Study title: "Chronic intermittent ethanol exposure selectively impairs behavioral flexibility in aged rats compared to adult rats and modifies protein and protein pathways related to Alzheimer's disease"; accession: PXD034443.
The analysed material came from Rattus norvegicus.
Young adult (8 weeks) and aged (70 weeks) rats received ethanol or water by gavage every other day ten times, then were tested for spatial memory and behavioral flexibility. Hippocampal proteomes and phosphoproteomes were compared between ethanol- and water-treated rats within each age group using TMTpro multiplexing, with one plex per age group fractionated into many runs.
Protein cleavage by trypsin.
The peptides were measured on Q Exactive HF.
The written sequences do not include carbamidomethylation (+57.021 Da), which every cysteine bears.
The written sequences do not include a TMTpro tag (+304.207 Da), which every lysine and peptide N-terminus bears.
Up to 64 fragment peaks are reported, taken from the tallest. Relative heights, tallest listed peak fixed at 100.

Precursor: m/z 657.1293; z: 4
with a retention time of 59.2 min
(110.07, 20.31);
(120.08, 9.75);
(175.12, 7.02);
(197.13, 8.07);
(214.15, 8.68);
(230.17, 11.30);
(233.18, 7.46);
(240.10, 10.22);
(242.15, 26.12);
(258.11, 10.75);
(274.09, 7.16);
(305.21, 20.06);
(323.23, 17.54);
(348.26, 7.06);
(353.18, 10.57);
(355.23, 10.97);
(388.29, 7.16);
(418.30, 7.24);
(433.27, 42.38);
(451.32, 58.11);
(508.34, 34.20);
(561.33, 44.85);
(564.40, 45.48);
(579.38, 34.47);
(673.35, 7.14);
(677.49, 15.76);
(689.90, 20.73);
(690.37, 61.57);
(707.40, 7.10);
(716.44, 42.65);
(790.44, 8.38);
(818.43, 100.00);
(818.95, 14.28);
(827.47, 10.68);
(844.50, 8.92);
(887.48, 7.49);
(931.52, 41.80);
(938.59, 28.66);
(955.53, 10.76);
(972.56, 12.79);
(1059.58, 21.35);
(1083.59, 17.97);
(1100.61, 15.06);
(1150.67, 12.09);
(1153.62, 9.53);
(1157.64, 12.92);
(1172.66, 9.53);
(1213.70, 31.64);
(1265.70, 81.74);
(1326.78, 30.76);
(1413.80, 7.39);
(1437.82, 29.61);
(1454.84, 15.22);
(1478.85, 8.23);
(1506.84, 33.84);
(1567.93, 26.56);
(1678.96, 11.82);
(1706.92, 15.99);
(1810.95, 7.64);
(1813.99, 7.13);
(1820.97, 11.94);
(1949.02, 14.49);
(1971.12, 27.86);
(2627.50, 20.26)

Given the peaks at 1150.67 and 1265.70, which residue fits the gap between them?
The interval measures 115.03 and matches aspartate (D), residue mass 115.03.

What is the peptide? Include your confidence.
SKNPDDLQEANQLIK (99%)

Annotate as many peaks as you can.
y1 at 451.32 | y2 at 564.40 | y3 at 677.49 | b3 at 938.59 | b5 at 1150.67 | b6 at 1265.70 | b7(2+) at 689.90 | b8 at 1506.84 | b10 at 1706.92 | b11 at 1820.97 | b12 at 1949.02 | a8 at 1478.85 | int QLI at 355.23 | cleaved tag at 305.21

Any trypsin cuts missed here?
Yes: after K2 (1 in all).

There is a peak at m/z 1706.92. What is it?
Ion: b10. m/z: 1706.92. Corresponds to the first 10 residues (SKNPDDLQEA), charge 1+.

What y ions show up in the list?
y1, y2 and y3.